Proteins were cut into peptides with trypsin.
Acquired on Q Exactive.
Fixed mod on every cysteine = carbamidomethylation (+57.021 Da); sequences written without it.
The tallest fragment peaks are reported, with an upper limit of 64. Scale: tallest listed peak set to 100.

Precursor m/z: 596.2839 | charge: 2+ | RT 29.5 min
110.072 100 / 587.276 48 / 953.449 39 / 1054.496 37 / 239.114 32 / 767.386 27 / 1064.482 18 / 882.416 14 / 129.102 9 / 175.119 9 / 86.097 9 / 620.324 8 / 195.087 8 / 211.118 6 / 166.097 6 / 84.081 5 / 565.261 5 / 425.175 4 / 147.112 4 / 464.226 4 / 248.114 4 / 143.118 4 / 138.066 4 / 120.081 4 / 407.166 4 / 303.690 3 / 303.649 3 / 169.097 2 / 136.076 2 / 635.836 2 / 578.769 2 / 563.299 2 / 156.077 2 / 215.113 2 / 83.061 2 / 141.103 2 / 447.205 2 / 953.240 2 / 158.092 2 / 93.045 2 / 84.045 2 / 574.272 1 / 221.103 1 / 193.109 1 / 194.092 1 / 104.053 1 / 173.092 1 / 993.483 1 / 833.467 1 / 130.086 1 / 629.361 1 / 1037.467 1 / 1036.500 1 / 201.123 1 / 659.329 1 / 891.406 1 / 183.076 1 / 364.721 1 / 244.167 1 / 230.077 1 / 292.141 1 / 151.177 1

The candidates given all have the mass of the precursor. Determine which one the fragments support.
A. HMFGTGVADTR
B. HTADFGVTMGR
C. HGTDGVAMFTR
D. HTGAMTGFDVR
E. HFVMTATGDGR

Option B.

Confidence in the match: firm
Identified fragments:
* 104.053 = immonium M
* 110.072 = immonium H
* 120.081 = immonium F
* 158.092 = y1-NH3
* 173.092 = int TA
* 175.119 = y1
* 201.123 = int VT
* 211.118 = a2
* 215.113 = y2-NH3
* 221.103 = b2-H2O
* 239.114 = b2
* 292.141 = b3-H2O
* 407.166 = b4-H2O
* 425.175 = b4
* 447.205 = y4-NH3
* 464.226 = y4
* 563.299 = y5
* 587.276 = parent-H2O²⁺
* 620.324 = y6
* 767.386 = y7
* 882.416 = y8
* 953.449 = y9
* 1036.500 = y10-H2O
* 1037.467 = y10-NH3
* 1054.496 = y10